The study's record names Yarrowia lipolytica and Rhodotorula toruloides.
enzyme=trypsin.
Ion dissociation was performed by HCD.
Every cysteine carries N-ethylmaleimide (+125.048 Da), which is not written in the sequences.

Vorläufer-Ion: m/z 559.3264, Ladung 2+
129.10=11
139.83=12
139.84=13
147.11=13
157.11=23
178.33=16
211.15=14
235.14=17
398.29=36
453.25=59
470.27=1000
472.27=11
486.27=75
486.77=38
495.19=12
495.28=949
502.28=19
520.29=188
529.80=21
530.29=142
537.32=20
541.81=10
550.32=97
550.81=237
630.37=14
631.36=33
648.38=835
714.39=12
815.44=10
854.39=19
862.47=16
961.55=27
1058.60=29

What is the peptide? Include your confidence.
RVVDPFTRK - very high

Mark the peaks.
y1-H2O 129.10 | y1 147.11 | b4-NH3 453.25 | b4 470.27 | y8-H2O++ 472.27 | b8++ 486.27 | int(PFTR) 502.28 | prec-NH3++ 550.81 | y5-H2O 630.37 | y5-NH3 631.36 | y5 648.38 | b6 714.39 | b7 815.44 | y8 961.55

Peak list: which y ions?
y1, y5 and y8.

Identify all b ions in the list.
b4, b6, b7 and b8.